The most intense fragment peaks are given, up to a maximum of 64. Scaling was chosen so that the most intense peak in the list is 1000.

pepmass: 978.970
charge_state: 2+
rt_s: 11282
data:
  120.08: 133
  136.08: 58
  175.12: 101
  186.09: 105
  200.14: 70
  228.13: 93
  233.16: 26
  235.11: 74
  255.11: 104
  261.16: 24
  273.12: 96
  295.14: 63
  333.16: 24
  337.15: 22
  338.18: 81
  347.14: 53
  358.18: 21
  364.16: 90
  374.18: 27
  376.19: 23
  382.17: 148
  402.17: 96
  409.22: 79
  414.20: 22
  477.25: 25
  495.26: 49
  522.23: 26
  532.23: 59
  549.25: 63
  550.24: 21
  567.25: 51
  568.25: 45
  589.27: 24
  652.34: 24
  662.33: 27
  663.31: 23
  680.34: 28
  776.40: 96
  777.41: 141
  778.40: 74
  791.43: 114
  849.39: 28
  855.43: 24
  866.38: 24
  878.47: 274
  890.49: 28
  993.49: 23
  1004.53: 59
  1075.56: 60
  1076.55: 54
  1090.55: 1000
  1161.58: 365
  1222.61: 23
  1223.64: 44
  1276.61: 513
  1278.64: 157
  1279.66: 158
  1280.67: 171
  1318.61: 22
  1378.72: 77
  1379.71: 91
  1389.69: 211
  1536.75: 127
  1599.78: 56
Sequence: GQSFFIDAPDSPATLAYR picked at isotope +1
P(correct): 0.90
Formula: C89H130N22O28
Monoisotopic mass: 1954.9425 Da
Observed mass: 1955.925 Da (M+1 peak)
Stretches of unproven order: G1-Q2, P12-L15
Annotated peaks:
* 120.08 = F immonium
* 136.08 = Y immonium
* 175.12 = y1
* 186.09 = b2
* 233.16 = internal-FI-CO
* 235.11 = internal-SF
* 255.11 = b3-H2O
* 261.16 = internal-FI
* 273.12 = b3
* 295.14 = internal-FF
* 338.18 = y2
* 364.16 = internal-SFF-H2O
* 376.19 = internal-FID
* 382.17 = internal-SFF
* 402.17 = b4-H2O
* 409.22 = y3
* 495.26 = internal-SFFI
* 549.25 = b5-H2O
* 567.25 = b5
* 652.34 = a6
* 662.33 = b6-H2O
* 663.31 = b6-NH3
* 680.34 = b6
* 791.43 = y7
* 878.47 = y8
* 993.49 = y9
* 1090.55 = y10
* 1161.58 = y11
* 1276.61 = y12
* 1389.69 = y13
* 1536.75 = y14

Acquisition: The sample comes from Homo sapiens. The peptides result from digestion with trypsin. Fragmentation method: HCD.